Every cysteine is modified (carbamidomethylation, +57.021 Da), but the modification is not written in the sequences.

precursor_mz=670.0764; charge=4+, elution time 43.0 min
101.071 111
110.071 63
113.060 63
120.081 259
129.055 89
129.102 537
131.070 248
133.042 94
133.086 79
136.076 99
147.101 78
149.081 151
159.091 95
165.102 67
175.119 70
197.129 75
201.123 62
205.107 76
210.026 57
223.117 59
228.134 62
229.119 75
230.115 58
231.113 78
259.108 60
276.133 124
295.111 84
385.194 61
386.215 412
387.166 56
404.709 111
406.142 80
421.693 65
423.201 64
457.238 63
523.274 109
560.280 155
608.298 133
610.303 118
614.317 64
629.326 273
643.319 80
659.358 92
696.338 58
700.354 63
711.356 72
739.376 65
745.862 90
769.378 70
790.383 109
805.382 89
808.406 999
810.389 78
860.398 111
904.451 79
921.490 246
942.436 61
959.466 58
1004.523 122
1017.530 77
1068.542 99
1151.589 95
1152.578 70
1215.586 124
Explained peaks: {"y1": 175.119, "y3": 386.215, "y4": 523.274, "y5": 610.303, "y6": 711.356, "y7": 808.406, "y7 2+": 404.709, "y8": 921.490, "y9": 1068.542, "y10": 1215.586, "y10 2+": 608.298, "y12 2+": 745.862, "y13 2+": 810.389, "b6": 700.354, "b7": 860.398, "b8": 959.466, "b13 2+": 805.382, "y7-H2O": 790.383, "y8-NH3": 904.451, "y9-CH4SO": 1004.523, "y10-CH4SO": 1151.589, "b7-H2O 2+": 421.693, "b8-NH3": 942.436, "a1": 101.071, "VE-CO internal": 201.123, "VE internal": 229.119, "FQ internal": 276.133, "FM[+15.9949] internal": 295.111, "FQF internal": 423.201, "imm H": 110.071, "imm F": 120.081, "imm C(cam)": 133.042}
Sequences that fit:
- QLKDNTCVVEFQFM[+15.9949]LPTSHPNR, 0.99
PTMs: oxidation on M14
Chemical formula: C116H181N33O36S2
Monoisotopic mass: 2676.2788 Da
Matched intensity: 57%
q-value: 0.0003
Protein: Acetyl-CoA carboxylase 1 (ACACA, Q13085)
Neutral mass: 2676.276 Da

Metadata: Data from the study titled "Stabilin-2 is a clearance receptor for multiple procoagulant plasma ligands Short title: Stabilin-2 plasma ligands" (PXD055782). Taxon: Homo sapiens. Sample conditions: material: cultured cells incubated with human plasma; treatment: human plasma and biotin (TurboID proximity labeling); extract: streptavidin pull-down of biotinylated proteins. enzyme=trypsin. Acquired on Q Exactive with HCD.